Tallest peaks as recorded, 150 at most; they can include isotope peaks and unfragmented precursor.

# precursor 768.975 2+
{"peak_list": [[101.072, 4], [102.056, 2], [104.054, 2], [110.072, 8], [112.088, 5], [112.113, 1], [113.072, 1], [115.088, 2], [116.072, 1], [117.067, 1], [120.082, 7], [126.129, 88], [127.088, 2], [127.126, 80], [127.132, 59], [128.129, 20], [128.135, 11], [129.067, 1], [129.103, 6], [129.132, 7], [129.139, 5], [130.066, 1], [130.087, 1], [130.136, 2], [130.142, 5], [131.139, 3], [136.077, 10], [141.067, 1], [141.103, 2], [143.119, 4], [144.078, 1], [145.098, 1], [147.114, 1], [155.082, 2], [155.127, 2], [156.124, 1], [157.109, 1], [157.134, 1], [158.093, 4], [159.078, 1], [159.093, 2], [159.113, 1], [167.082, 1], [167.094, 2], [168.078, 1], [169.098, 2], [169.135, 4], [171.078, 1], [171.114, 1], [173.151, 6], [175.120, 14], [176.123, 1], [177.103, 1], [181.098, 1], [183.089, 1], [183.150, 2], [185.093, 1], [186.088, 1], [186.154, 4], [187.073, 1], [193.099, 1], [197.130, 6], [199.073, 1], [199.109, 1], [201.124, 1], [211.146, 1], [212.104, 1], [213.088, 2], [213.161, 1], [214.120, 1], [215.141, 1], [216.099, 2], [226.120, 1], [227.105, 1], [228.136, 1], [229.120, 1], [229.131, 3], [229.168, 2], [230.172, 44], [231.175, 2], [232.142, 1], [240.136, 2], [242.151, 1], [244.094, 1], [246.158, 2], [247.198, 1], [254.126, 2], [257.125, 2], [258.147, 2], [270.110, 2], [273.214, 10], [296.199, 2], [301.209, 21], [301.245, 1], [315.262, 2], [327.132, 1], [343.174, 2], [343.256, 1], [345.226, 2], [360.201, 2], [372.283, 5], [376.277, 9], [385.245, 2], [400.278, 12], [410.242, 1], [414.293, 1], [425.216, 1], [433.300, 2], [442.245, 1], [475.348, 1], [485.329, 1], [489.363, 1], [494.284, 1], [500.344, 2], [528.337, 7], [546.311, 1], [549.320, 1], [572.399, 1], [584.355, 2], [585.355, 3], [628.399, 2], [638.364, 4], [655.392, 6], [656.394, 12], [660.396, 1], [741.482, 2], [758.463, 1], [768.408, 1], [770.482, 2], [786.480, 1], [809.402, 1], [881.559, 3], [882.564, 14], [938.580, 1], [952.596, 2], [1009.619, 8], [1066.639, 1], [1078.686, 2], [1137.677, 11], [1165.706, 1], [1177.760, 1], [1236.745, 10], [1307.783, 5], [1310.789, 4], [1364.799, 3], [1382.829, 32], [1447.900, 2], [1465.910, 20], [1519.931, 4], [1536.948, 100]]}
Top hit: (+229.16)-AVQGALLPVVNRA (99%)
PTMs: a TMT 6/10/11-plex tag on the N-terminus
Formula: C66[13C]4H122N19[15N]O18
Monoisotopic mass: 1535.9351 Da
Bond coverage: 10 of 12
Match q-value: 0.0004
Species: Cupriavidus necator
Precursor neutral mass: 1535.935 Da
Ions assigned:
ion	m/z
immonium Q	101.07
immonium R-NH3	112.09
reporter ion	126.13
reporter ion	127.13
reporter ion	127.13
reporter ion	128.13
reporter ion	128.14
reporter ion	129.13
reporter ion	129.14
reporter ion	130.14
reporter ion	130.14
reporter ion	131.14
y2-NH3+	229.13
whole tag	230.17
whole tag isotope	231.18
int GAL	242.15
y2+	246.16
int QGA	257.13
a1+	273.21
int PVV	296.20
b1+	301.21
y3-NH3+	343.17
y3+	360.20
a2+	372.28
b2+	400.28
int PVVN	410.24
y4-NH3+	442.25
a3+	500.34
b3+	528.34
b4+	585.36
a5+	628.40
y6-NH3+	638.36
y6+	655.39
b5+	656.39
y8+	881.56
b7+	882.56
y9+	952.60
y10+	1009.62
b9+	1078.69
y11+	1137.68
b10+	1177.76
y12+	1236.75
b12+	1447.90
precursor+	1536.95

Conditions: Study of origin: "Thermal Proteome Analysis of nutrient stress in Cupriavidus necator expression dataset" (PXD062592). Sample origin: Cupriavidus necator H16. The sample: strain: H16; material: cells. The enzyme used for digestion was trypsin. These spectra were measured on Q Exactive. The software merged each recognised isotope cluster into one peak at charge 1.